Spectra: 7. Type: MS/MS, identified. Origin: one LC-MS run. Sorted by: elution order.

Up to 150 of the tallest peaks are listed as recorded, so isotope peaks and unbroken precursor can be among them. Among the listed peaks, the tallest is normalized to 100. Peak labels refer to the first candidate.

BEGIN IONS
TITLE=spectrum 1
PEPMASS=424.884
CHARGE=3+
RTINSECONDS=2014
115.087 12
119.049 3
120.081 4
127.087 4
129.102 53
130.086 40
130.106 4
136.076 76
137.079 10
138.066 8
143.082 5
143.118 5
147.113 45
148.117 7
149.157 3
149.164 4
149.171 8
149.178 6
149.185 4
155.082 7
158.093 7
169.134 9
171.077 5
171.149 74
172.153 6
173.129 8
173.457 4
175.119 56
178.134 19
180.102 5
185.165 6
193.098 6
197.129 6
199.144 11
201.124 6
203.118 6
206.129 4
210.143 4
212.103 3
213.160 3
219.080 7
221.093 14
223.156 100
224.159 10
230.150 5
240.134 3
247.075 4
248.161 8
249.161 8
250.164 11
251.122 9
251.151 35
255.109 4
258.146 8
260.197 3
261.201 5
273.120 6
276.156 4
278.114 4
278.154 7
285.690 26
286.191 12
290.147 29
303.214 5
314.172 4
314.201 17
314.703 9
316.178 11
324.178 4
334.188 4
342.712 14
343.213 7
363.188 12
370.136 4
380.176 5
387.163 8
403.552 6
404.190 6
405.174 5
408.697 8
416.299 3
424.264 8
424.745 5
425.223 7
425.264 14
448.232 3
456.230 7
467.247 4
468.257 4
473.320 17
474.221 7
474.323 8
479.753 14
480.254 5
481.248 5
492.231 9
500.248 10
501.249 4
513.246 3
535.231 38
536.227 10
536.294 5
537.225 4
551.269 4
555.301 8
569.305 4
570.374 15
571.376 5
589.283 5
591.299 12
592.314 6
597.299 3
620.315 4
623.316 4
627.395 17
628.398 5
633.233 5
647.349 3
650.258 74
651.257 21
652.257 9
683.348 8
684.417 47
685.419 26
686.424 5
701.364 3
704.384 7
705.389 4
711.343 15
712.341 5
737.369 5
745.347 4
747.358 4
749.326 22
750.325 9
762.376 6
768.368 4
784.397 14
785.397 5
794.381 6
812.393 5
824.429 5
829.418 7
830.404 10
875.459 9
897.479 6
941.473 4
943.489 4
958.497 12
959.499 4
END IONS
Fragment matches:
- y1-H2O, 129.102
- y1-NH3, 130.086
- y1-H2O isotope, 130.106
- y1, 147.113
- y1 isotope, 148.117
- a2, 223.156
- a2 isotope, 224.159
- y2-H2O, 230.150
- y2, 248.161
- b2, 251.151
- y5++, 324.178
- b3-CH4SO, 334.188
- b3-H2O, 380.176
- p-CH4SO+++, 403.552
- b7++, 456.230
- y4-NH3, 474.221
- b8++, 513.246
- y5, 647.349
- y6-NH3, 745.347
- y6, 762.376
- y7, 875.459
- y8-CH4SO, 958.497
- y8-CH4SO isotope, 959.499
Suggested sequence: HIM[Oxidation]LDRENTK
ID confidence: 99%
Alternatives: none
Chemical formula: C52H89N17O18S | Bonds covered: 7 of 9
Apparently also in the isolation window: YGGPGLKR [z=2] - y1 175.119, b2 221.093, b3 278.114, y2 303.214, y3 416.299, y4 473.320, y5 570.374, y6 627.395, y7 684.417

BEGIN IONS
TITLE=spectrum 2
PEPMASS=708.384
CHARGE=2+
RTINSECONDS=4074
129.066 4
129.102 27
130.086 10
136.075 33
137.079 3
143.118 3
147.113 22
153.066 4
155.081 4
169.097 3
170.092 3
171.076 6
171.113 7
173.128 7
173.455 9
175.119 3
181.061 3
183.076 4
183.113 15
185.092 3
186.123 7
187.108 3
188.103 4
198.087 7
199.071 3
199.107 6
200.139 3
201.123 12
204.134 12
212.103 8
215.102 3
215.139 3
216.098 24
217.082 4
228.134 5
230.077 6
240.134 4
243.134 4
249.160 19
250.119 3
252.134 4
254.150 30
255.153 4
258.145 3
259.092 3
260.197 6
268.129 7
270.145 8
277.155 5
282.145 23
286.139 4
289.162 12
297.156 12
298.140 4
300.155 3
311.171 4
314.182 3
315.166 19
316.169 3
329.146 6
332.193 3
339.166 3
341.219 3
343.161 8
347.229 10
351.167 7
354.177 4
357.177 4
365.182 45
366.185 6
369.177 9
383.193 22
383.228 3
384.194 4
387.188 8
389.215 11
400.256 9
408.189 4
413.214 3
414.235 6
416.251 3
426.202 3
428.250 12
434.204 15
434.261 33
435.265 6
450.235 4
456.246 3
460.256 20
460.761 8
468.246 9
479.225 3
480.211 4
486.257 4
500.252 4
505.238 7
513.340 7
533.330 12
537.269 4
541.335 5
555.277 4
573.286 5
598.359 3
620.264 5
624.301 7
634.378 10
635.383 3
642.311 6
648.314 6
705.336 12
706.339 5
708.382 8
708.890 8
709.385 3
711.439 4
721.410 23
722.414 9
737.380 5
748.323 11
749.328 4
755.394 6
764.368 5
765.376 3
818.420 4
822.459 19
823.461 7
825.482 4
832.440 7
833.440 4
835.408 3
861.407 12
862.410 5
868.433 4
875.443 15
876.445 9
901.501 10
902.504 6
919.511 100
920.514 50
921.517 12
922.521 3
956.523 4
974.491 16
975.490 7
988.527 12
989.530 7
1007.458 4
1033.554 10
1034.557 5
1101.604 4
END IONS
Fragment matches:
- y1-H2O, 129.102
- y1-NH3, 130.086
- y1, 147.113
- b2-NH3, 169.097
- b2, 186.123
- y2-NH3, 187.108
- y2, 204.134
- b3-H2O, 297.156
- b3-NH3, 298.140
- y3-H2O, 314.182
- b3, 315.166
- b3 isotope, 316.169
- y3, 332.193
- y4, 389.215
- a4, 400.256
- b4, 428.250
- y5, 460.256
- y11-NH3++, 486.257
- a5, 513.340
- b5, 541.335
- b6, 598.359
- y7, 648.314
- y8, 705.336
- y8 isotope, 706.339
- p++, 708.382
- p++ isotope, 708.890
- b7, 711.439
- y9, 818.420
- b9, 825.482
- y10, 875.443
- y10 isotope, 876.445
- b10, 956.523
- y11, 988.527
- y11 isotope, 989.530
- y12, 1101.604
Suggested sequence: KGEILGLGGMAGQGK
ID confidence: 90%
Alternatives: none
Chemical formula: C60H106N18O19S | Bonds covered: 13 of 14
Apparently also in the isolation window: VDGGILIQDTDNR [z=2] - y1 175.119, b2 215.102, y2 289.162, b4 329.146, y4 505.238, y5 620.264, y6 748.323, y7 861.407, y8 974.491

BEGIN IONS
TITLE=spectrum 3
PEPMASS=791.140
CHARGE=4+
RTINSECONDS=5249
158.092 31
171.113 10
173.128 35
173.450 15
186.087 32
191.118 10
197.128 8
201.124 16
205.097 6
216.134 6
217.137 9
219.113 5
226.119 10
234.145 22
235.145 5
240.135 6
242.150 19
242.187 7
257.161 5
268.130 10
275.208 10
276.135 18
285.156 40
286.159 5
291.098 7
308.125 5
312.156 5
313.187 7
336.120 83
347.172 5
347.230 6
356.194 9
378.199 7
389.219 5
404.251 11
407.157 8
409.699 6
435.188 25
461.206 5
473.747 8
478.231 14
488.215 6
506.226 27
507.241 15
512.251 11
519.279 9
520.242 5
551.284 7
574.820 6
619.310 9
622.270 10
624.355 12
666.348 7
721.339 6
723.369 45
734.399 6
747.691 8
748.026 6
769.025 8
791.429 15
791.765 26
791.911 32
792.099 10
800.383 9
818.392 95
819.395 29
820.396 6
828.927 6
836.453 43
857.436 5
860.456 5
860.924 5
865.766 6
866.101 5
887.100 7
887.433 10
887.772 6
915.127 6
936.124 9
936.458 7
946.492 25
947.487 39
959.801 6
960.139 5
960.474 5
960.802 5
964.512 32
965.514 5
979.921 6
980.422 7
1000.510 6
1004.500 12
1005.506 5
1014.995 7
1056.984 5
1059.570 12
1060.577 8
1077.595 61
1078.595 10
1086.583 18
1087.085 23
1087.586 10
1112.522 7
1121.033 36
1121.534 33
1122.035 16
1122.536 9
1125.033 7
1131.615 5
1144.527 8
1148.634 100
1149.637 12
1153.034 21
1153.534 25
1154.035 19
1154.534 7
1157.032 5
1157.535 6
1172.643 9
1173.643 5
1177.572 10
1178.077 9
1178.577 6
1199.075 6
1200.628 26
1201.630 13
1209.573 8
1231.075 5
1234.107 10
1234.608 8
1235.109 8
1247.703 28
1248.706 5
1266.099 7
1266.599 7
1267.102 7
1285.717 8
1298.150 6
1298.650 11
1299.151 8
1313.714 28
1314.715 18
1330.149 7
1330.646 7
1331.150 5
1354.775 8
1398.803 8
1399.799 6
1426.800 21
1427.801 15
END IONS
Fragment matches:
- a2, 158.092
- b2, 186.087
- y2-H2O, 216.134
- y2, 234.145
- a3, 257.161
- b3-NH3, 268.130
- b3, 285.156
- b3 isotope, 286.159
- y3, 347.230
- b4, 356.194
- y18+++, 769.025
- y13-CH4SO++, 828.927
- y13++, 860.924
- y22+++, 887.100
- y22+++ isotope, 887.433
- y22+++ 2nd isotope, 887.772
- y23+++, 936.124
- y23+++ isotope, 936.458
- y24+++, 959.801
- y24+++ isotope, 960.139
- y24+++ 2nd isotope, 960.474
- y24+++ 3rd isotope, 960.802
- y18-CH4SO++, 1121.033
- y18-CH4SO++ isotope, 1121.534
- y18-CH4SO++ 2nd isotope, 1122.035
- y18-CH4SO++ 3rd isotope, 1122.536
- y18-NH3++, 1144.527
- y18++, 1153.034
- y18++ isotope, 1153.534
- y18++ 2nd isotope, 1154.035
- y18++ 3rd isotope, 1154.534
- y19-CH4SO++, 1177.572
- y19-CH4SO++ isotope, 1178.077
- y19-CH4SO++ 2nd isotope, 1178.577
- y19++, 1209.573
- y22-CH4SO++, 1298.150
- y22-CH4SO++ isotope, 1298.650
- y22-CH4SO++ 2nd isotope, 1299.151
- y22++, 1330.149
- y22++ isotope, 1330.646
- y22++ 2nd isotope, 1331.150
Suggested sequence: NAVAFGALLPDQEDRM[Oxidation]HQRDEYLEISK
ID confidence: 90%
Alternatives: none
Chemical formula: C136H213N39O46S | Bonds covered: 9 of 26
Apparently also in the isolation window: DGYVALQLGFDEKK [z=2] - y2 275.208, b3 336.120, y3 404.251, b4 435.188, b5 506.226, y4 519.279, b6 619.310, y5 666.348, y6 723.369, y7 836.453, b8 860.456, y8 964.512, y9 1077.595, y10 1148.634, y11 1247.703

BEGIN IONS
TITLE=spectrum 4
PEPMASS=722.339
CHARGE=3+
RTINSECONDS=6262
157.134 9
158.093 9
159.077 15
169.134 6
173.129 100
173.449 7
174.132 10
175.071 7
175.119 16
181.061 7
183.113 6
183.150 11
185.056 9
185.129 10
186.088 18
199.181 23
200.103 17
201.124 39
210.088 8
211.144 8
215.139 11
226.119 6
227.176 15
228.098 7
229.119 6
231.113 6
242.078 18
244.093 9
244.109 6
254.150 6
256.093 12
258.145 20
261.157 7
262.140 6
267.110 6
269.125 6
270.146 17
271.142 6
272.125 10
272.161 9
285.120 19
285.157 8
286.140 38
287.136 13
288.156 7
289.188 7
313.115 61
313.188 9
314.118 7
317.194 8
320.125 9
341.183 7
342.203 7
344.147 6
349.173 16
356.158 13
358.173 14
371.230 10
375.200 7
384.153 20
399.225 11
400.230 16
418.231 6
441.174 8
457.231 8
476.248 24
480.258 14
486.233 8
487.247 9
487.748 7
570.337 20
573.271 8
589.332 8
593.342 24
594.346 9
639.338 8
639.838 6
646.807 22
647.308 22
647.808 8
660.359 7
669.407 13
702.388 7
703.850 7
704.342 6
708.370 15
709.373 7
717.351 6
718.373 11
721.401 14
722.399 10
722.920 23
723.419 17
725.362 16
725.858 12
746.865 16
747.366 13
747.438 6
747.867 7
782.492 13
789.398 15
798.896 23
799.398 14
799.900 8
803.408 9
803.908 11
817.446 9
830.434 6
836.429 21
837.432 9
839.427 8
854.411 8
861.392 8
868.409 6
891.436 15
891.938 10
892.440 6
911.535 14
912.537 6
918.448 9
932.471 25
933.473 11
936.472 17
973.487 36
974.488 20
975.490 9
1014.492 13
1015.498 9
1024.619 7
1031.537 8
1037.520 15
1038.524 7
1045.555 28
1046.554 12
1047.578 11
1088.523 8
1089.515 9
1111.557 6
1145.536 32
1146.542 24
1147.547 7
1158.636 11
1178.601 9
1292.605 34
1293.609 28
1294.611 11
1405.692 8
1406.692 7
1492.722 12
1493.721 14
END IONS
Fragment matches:
- b2-H2O, 181.061
- a3, 228.098
- b3, 256.093
- y2, 262.140
- a4, 285.120
- b4, 313.115
- b4 isotope, 314.118
- y3, 349.173
- a5, 356.158
- b5, 384.153
- b6, 441.174
- y4, 486.233
- y10++, 639.338
- y10++ isotope, 639.838
- y12++, 725.362
- y12++ isotope, 725.858
- y13++, 798.896
- y13++ isotope, 799.398
- y13++ 2nd isotope, 799.900
- y14-NH3++, 854.411
- y15++, 891.436
- y15++ isotope, 891.938
- y15++ 2nd isotope, 892.440
- y7, 918.448
- y8, 1031.537
- y9, 1178.601
Suggested sequence: [Gln->pyro-Glu]-QSGGAGQFGDVFIRFEHSDK
ID confidence: 99%
Alternatives: none
Chemical formula: C96H137N27O31 | Bonds covered: 13 of 19
Apparently also in the isolation window: SLSAQALSIFGDHQDIYAAR [z=3] - y1 175.119, b2 201.124, b3 288.156, y3 317.194, y4 480.258, y5 593.342, y6 708.370, y7 836.429, y8 973.487, y9 1088.523, y10 1145.536, y11 1292.605, y12 1405.692, y13 1492.722

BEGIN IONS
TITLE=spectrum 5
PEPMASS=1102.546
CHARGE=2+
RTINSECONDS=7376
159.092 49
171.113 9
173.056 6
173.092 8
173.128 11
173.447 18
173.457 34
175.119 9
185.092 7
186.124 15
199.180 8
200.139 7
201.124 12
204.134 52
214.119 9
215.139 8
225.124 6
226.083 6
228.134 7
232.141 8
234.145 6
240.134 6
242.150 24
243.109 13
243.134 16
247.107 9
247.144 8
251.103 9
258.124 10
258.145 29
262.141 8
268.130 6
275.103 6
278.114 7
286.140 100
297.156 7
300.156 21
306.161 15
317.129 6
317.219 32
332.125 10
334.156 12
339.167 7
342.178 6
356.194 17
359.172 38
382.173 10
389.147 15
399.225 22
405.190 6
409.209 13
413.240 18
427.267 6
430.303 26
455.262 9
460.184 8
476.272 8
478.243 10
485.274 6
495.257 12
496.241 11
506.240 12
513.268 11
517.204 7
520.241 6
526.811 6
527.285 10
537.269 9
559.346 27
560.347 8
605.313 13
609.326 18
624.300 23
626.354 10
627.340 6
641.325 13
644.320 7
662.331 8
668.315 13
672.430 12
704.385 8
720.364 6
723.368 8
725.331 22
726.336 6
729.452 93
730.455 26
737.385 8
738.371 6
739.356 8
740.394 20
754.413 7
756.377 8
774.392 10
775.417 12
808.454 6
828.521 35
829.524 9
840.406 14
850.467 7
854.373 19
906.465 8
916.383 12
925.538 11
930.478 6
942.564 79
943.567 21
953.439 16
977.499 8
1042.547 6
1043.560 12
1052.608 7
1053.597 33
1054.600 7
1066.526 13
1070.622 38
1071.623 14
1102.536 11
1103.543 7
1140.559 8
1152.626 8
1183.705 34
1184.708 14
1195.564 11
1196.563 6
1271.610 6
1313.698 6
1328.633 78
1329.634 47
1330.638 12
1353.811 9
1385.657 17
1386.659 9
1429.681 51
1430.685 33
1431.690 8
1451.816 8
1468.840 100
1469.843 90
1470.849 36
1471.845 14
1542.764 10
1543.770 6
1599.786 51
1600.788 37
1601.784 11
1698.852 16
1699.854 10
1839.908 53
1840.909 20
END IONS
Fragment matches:
- imm(W), 159.092
- b2, 173.092
- y1, 175.119
- y2, 232.141
- b3, 359.172
- internal AWF, 405.190
- a4, 478.243
- b4, 506.240
- b5, 605.313
- b6-H2O, 644.320
- b6, 662.331
- y5, 668.315
- y6, 739.356
- b7, 775.417
- y7, 840.406
- y11, 1328.633
- y11 isotope, 1329.634
- y11 2nd isotope, 1330.638
- y12, 1429.681
- y12 isotope, 1430.685
- y12 2nd isotope, 1431.690
- y13, 1542.764
- y13 isotope, 1543.770
- y14, 1599.786
- y14 isotope, 1600.788
- y14 2nd isotope, 1601.784
- y15, 1698.852
- y15 isotope, 1699.854
Suggested sequence: TAWFVGITPEYVTAC[Carbamidomethyl]YIGR
ID confidence: 99%
Alternatives: none
Chemical formula: C103H150N24O28S | Bonds covered: 12 of 18

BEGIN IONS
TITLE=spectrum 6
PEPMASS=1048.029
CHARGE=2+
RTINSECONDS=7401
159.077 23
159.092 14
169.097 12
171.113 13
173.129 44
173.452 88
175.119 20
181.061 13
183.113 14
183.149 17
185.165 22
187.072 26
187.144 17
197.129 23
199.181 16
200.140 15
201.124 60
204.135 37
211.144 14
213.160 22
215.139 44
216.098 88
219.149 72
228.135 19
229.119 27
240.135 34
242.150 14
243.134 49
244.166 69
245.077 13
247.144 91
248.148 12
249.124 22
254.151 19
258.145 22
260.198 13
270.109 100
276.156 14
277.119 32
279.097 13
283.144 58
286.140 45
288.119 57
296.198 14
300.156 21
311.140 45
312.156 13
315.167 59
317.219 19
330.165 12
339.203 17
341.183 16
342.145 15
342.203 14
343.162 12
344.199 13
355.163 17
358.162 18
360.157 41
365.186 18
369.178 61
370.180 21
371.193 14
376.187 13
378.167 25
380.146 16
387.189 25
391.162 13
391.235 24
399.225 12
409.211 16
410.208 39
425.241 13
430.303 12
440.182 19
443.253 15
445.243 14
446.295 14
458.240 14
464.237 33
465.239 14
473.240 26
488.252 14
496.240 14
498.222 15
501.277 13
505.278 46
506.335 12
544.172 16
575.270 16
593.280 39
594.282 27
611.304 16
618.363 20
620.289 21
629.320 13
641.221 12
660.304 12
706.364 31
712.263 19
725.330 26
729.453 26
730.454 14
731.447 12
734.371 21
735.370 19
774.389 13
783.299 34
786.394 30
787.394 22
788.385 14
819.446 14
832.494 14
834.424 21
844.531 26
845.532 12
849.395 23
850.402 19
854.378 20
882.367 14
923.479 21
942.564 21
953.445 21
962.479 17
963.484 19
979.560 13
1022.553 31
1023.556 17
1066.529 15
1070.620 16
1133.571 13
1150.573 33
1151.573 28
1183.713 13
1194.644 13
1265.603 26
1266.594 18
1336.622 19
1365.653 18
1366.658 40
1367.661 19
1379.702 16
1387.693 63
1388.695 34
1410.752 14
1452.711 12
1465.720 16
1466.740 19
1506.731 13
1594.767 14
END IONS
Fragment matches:
- a2, 219.149
- y2, 244.166
- b2, 247.144
- b2 isotope, 248.148
- y3, 391.235
- b3, 410.208
- y4-NH3, 488.252
- y4, 505.278
- y5, 618.363
- y6, 731.447
- y7, 832.494
- y14-H2O++, 834.424
- y8, 979.560
- y10, 1194.644
Suggested sequence: VFYFENTTNFTLINFPK
ID confidence: 90%
Alternatives: none
Chemical formula: C102H143N21O27 | Bonds covered: 10 of 16
Apparently also in the isolation window: DATVLEVTDGC[Carbamidomethyl]LLIETSEK [z=2] - b2 187.072, y2 276.156, b3 288.119, b4 387.189, y4 464.237, y5 593.280, y6 706.364, y7 819.446, y12 1365.653

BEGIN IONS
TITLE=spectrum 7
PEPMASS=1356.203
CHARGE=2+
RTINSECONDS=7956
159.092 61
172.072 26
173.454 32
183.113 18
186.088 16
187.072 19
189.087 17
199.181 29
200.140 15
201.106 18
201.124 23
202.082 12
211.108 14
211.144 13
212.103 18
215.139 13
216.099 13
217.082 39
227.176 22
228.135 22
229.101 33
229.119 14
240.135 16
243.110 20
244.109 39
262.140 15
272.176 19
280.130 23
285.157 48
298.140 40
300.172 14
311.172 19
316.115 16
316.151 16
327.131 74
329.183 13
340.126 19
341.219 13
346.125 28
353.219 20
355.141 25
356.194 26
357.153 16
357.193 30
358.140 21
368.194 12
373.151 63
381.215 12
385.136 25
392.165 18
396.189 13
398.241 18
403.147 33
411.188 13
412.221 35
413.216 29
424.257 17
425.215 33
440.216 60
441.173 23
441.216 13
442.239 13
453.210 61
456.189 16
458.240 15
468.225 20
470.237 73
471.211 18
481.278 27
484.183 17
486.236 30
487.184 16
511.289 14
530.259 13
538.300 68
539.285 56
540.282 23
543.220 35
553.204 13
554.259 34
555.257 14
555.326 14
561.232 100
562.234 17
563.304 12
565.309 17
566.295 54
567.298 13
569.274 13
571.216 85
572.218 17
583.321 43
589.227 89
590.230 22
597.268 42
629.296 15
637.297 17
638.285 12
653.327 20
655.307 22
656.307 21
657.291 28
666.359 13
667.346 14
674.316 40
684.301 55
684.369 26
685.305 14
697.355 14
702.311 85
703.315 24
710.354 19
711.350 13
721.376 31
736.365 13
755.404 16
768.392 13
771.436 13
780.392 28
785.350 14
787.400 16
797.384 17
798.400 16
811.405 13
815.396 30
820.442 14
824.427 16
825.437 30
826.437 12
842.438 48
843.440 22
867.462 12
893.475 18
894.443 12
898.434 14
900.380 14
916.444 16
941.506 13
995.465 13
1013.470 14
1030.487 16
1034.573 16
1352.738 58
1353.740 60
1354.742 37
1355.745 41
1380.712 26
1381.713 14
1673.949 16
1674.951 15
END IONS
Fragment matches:
- imm(W), 159.092
- a2, 189.087
- b2, 217.082
- b3, 346.125
- b4-H2O, 385.136
- b4, 403.147
- a5, 561.232
- a5 isotope, 562.234
- b5-H2O, 571.216
- b5-H2O isotope, 572.218
- b5, 589.227
- b5 isotope, 590.230
- a6, 674.316
- b6-H2O, 684.301
- b6-H2O isotope, 685.305
- b6, 702.311
- b6 isotope, 703.315
- y9, 771.436
- a7, 787.400
- b7-H2O, 797.384
- b7, 815.396
- b8-H2O, 898.434
- b8, 916.444
- b9-NH3, 1013.470
- b9, 1030.487
Suggested sequence: SEEGWIITNPNDIVSATLGGAGNLIGL
ID confidence: 90%
Alternatives: none
Chemical formula: C119H191N31O41 | Bonds covered: 9 of 26

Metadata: Source species: Fusobacterium nucleatum subsp. nucleatum ATCC 23726. Conditions of this sample: strain: ATCC 23726; material: cells; genome: NZ_CP028109.1. Enzyme: trypsin. Run on Orbitrap Fusion, fragmented with HCD.